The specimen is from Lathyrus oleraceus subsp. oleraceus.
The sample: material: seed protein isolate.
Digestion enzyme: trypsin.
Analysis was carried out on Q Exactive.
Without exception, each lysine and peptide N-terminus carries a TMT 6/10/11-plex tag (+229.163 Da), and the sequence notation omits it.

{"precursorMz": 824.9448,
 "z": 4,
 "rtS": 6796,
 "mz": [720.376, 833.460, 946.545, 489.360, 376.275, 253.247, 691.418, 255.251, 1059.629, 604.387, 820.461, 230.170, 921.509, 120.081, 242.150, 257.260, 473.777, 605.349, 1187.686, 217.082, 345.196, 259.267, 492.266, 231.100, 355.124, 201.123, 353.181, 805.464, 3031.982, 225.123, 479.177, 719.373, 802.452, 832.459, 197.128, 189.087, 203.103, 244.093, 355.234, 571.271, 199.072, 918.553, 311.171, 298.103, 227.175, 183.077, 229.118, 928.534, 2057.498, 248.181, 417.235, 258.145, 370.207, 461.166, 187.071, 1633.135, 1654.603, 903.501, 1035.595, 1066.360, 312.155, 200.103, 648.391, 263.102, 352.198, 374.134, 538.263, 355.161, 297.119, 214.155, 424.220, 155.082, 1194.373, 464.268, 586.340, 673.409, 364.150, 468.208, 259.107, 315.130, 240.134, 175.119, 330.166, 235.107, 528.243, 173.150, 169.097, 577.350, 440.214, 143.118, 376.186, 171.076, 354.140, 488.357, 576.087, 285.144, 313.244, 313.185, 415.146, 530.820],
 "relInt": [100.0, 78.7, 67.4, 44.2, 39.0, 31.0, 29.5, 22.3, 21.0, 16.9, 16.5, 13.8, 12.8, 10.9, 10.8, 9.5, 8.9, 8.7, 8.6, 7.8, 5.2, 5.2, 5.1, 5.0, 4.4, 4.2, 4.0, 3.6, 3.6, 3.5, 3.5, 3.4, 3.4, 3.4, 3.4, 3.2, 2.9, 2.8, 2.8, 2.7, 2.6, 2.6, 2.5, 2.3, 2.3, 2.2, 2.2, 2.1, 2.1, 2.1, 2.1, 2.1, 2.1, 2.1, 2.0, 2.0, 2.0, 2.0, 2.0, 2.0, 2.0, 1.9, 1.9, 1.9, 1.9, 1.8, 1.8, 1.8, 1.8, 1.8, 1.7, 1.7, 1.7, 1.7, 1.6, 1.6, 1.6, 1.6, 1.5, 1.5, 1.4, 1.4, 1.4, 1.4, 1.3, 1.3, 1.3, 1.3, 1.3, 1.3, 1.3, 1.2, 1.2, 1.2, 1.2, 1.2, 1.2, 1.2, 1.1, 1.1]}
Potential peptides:
1) DFLDILLQLQADGLSEFDLTESDLK (99%)
Chemical formula: C143[13C]8H240N30[15N]2O49
Monoisotopic mass: 3295.7481 Da
Error: +0.6 ppm
Explained intensity: 77%
Protein: Cytochrome P450 71A1 (KIW84_053466, A0A9D4WSV0)
Measured neutral mass: 3295.750 Da
Residues the ladder does not order: L9-L19
Peak assignments: 720.376 b4, 833.460 b5, 946.545 b6, 489.360 y2, 376.275 y1, 691.418 y4, 1059.629 b7, 604.387 y3, 820.461 y5, 230.170 intact tag, 921.509 y6, 120.081 immonium F, 242.150 int LQ, 605.349 b3, 1187.686 b8, 217.082 int SE, 345.196 b1, 492.266 b2, 231.100 int TE, 201.123 int LS, 805.464 a5, 479.177 int SEFD, 802.452 y5-H2O, 189.087 int SE-CO, 203.103 int TE-CO, 244.093 int ADG, 355.234 int LLQ, 199.072 int SE-H2O, 918.553 a6, 227.175 int IL, 229.118 int LD, 928.534 b6-H2O, 258.145 int GLS, 370.207 int QLQ, 187.071 int AD, 903.501 y6-H2O, 312.155 int LSE-H2O, 200.103 int QA, 263.102 int FD, 214.155 int LQ-CO, 464.268 a2, 673.409 y4-H2O, 364.150 int SEF, 315.130 int QAD, 240.134 int GLS-H2O, 330.166 int LSE, 235.107 int FD-CO, 577.350 a3, 376.186 int FLD, 313.185 int LQA